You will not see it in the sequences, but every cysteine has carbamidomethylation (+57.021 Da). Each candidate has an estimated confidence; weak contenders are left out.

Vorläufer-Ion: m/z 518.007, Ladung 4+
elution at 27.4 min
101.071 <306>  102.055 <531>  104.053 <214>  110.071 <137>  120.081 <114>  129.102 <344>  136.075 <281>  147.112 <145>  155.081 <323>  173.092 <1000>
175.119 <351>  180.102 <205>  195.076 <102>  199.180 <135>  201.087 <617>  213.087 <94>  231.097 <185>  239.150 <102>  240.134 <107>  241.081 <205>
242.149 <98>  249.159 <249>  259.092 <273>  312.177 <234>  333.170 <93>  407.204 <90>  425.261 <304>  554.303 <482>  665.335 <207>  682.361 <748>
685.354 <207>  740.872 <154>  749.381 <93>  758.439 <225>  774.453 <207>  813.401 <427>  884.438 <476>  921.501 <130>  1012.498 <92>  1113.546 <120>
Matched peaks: y1 (175.119) | y2 (312.177) | y3 (425.261) | y4 (554.303) | y5 (682.361) | y6 (813.401) | y6++ (407.204) | y7 (884.438) | y8 (1012.498) | y9 (1113.546) | y11++ (685.354) | y12++ (749.381) | b2 (201.087) | y5-NH3 (665.335) | y5-NH3++ (333.170) | y12-NH3++ (740.872) | a2 (173.092) | int. EE-CO (231.097) | int. EE-H2O (241.081) | int. IQ (242.149) | int. EE (259.092) | imm(Q) (101.071) | imm(E) (102.055) | imm(M) (104.053) | imm(H) (110.071)
Candidate peptides:
- AEEEIQKQTQAMQELHR: 99%
Modified residues: none
Molecular formula: C85H141N27O31S
Theoretical neutral mass: 2068.0008 Da
Backbone bonds with an ion: 12 of 16
Source protein: GTPase IMAP family member 4 (GIMAP4, Q9NUV9)

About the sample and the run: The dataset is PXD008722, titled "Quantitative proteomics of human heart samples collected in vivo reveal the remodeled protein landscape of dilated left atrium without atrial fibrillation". Source species: Homo sapiens. Recorded for this sample: material: right atrium biopsy; clinical group: mitral valve regurgitation; fraction: 2. enzyme=trypsin. Peptides were fragmented with HCD and the spectra were recorded on Q Exactive.